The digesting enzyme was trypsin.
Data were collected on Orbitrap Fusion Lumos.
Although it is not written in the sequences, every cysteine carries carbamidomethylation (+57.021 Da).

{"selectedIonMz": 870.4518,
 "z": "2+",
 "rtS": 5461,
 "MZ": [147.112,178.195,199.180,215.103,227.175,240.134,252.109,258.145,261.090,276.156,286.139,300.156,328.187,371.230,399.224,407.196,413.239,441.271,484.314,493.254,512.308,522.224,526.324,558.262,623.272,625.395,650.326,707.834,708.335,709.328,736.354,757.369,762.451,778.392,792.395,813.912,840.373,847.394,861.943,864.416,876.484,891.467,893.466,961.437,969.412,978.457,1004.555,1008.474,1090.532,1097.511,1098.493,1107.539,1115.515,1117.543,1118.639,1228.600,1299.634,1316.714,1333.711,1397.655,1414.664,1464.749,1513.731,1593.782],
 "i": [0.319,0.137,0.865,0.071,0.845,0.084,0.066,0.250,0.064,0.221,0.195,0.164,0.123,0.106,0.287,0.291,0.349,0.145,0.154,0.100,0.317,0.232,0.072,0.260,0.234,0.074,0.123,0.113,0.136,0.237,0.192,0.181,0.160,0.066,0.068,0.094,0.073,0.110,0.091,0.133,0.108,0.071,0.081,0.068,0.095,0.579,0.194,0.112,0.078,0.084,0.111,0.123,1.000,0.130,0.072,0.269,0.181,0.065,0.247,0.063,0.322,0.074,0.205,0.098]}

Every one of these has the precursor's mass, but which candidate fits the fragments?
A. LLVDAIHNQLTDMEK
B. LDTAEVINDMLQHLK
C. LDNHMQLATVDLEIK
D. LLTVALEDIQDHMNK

Select A (LLVDAIHNQLTDMEK). How many b and y ions does each candidate match? 27 for A, 3 for B, 3 for C and 6 for D.

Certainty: very strong, 99%
Interpreted peaks: 147.112 y1, 199.180 a2, 215.103 internal-VD, 227.175 b2, 252.109 internal-HN, 258.145 y2-H2O, 261.090 internal-ME, 276.156 y2, 286.139 internal-VDA, 300.156 internal-DAI, 328.187 internal-LVD, 399.224 internal-LVDA, 407.196 y3, 441.271 b4, 484.314 a5, 493.254 internal-IHNQ, 512.308 b5, 522.224 y4, 558.262 y9^2+, 623.272 y5, 625.395 b6, 650.326 y11^2+, 707.834 y12^2+, 708.335 y12^2+ M+1, 736.354 y6, 757.369 y13^2+, 762.451 b7, 813.912 y14^2+, 847.394 y7-NH3, 861.943 precursor-NH3^2+, 864.416 y7, 961.437 y8-NH3, 978.457 y8, 1004.555 b9, 1097.511 y9-H2O, 1098.493 y9-NH3, 1115.515 y9, 1228.600 y10, 1299.634 y11, 1333.711 b12, 1414.664 y12, 1464.749 b13, 1513.731 y13, 1593.782 b14